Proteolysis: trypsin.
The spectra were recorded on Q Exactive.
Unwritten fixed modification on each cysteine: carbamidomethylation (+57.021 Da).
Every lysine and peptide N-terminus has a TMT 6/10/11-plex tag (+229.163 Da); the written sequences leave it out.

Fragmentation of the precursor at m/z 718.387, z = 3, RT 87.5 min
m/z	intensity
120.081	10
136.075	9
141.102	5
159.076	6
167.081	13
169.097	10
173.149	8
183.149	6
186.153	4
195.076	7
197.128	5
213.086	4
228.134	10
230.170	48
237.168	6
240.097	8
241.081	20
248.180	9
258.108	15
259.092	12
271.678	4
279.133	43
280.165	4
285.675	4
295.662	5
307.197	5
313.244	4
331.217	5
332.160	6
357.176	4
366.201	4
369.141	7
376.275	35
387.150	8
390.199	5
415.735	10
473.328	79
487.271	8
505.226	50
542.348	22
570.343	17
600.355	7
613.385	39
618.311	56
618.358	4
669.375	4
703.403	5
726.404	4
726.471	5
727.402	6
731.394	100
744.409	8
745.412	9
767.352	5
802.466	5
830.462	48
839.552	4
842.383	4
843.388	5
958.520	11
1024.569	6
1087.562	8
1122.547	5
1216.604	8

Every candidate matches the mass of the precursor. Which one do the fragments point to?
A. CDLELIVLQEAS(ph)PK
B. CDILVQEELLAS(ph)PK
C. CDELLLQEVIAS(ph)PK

Choose B, CDILVQEELLAS(ph)PK. The number of matched b and y ions is 6 for A, 11 for B and 5 for C.

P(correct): 90%
Identified fragments:
  731.394 b4
  473.328 y2
  618.311 b3
  505.226 b2
  230.170 intact tag
  830.462 b5
  613.385 y4-H3PO4
  376.275 y1
  542.348 y3-H3PO4
  241.081 internal-EE-H2O
  258.108 internal-QE
  259.092 internal-EE
  958.520 b6
  228.134 internal-VQ
  240.097 internal-QE-H2O
  1087.562 b7
  1216.604 b8
  387.150 internal-QEE
  369.141 internal-QEE-H2O
  237.168 y2²⁺
  726.471 y5-H3PO4
  802.466 a5
  703.403 a4
  307.197 y4-H3PO4²⁺
  390.199 b1
  357.176 internal-VQE
  839.552 y6-H3PO4
  271.678 y3-H3PO4²⁺